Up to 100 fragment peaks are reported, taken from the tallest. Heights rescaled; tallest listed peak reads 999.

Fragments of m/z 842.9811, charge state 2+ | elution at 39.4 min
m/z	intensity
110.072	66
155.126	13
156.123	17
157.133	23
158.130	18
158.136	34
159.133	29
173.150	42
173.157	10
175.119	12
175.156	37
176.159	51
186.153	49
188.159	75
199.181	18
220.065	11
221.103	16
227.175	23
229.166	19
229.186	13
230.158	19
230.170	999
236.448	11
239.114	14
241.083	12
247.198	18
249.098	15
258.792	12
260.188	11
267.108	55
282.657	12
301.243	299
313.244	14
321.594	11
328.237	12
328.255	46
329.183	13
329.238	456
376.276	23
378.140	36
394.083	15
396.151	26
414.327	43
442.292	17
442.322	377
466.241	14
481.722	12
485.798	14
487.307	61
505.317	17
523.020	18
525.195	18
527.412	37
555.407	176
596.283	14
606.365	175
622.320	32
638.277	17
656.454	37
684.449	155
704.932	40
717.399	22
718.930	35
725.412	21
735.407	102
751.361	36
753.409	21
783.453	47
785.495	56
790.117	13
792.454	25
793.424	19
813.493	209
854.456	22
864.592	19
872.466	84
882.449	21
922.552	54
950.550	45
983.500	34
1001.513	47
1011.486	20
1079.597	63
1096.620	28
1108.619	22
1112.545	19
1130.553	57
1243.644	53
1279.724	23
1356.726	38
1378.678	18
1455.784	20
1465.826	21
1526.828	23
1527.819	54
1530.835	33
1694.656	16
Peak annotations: {"230.17": "whole tag", "329.24": "b1", "442.32": "b2", "301.24": "a1", "813.49": "b5", "555.41": "b3", "606.37": "y3", "684.45": "b4", "735.41": "y4", "872.47": "y5", "110.07": "immonium H", "1079.60": "b7", "487.31": "int(EK[+229.1629])", "1130.55": "y7", "785.50": "a5", "267.11": "int(EH)", "922.55": "a6", "1243.64": "y8", "1001.51": "y6", "783.45": "b9^2", "950.55": "b6", "414.33": "a2", "1356.73": "y9", "527.41": "a3", "656.45": "a4", "378.14": "int(EEH-H2O)", "718.93": "b8^2", "983.50": "y6-H2O", "622.32": "y8^2", "396.15": "int(EEH)", "227.18": "int(LL)", "854.46": "y5-H2O", "717.40": "y4-H2O", "753.41": "int(EHEK[+229.1629])", "1112.55": "y7-H2O", "199.18": "int(LL-CO)", "525.20": "int(EEHE)", "249.10": "int(EH-H2O)", "239.11": "int(EH-CO)"}
Best candidate: [+229.1629]-VLLEEHEK[+229.1629]ET
Probability: 0.99
Molecular formula: C69[13C]8H127N15[15N]2O24; Mass error: +1.6 ppm; Explained intensity: 76%; Bond coverage: 9 of 9; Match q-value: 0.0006; Cleavage: one end was not made by the enzyme

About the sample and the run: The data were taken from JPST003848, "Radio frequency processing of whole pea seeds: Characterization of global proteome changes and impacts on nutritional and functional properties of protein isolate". The biological material was derived from Lathyrus oleraceus subsp. oleraceus. Enzyme: trypsin. Which instrument and fragmentation? Q Exactive and HCD.